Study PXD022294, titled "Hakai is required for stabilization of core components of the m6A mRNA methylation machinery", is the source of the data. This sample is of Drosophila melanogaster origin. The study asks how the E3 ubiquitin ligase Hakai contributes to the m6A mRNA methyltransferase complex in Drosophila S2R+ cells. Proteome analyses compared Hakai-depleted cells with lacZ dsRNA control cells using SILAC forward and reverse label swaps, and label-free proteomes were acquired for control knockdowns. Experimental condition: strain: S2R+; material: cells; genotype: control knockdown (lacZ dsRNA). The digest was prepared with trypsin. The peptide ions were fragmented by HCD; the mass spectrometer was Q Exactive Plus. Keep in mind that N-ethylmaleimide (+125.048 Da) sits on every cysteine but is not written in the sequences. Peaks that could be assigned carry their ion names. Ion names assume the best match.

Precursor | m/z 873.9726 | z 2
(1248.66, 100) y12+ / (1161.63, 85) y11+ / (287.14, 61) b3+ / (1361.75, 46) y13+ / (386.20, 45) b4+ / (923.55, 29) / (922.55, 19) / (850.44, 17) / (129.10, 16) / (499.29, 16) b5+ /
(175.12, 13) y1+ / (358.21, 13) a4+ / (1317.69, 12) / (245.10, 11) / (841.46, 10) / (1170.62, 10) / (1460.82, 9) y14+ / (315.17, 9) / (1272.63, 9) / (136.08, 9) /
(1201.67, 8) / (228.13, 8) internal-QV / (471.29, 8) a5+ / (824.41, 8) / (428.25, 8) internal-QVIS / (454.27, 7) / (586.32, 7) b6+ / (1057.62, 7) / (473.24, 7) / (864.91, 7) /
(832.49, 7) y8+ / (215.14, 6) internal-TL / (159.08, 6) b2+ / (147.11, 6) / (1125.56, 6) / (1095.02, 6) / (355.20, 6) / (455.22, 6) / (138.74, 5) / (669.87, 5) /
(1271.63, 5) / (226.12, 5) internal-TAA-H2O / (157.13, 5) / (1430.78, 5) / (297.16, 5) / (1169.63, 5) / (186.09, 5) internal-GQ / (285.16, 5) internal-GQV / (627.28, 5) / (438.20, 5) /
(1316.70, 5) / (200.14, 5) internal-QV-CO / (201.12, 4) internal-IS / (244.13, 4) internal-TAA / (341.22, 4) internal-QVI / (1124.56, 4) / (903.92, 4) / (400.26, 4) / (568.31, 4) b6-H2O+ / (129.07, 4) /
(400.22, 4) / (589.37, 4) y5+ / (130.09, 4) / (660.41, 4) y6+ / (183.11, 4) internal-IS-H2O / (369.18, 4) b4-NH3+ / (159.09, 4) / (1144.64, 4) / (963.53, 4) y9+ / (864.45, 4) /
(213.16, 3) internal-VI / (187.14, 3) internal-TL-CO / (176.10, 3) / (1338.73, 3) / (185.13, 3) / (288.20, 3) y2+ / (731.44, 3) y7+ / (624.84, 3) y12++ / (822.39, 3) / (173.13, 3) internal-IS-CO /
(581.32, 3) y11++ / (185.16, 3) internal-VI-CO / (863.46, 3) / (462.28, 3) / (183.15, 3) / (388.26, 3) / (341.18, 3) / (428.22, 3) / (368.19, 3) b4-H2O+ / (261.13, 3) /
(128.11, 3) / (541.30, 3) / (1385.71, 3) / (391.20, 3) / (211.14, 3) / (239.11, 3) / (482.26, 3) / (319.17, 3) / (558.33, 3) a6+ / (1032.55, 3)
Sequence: TGQVISPTMTAASTLLR, firm, 99%
PTMs: none
Calculated mass: 1745.9346 Da
Precursor mass error: -2.2 ppm
Bonds covered: 12 of 16
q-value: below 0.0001
Source protein: Mediator of RNA polymerase II transcription subunit 14 (MED14, Q9W0P8)
Location: 1448-1464
Taxon: Drosophila melanogaster
Precursor neutral mass: 1745.931 Da
Order not shown by the fragments: T1-G2, P7-T8, S13-L15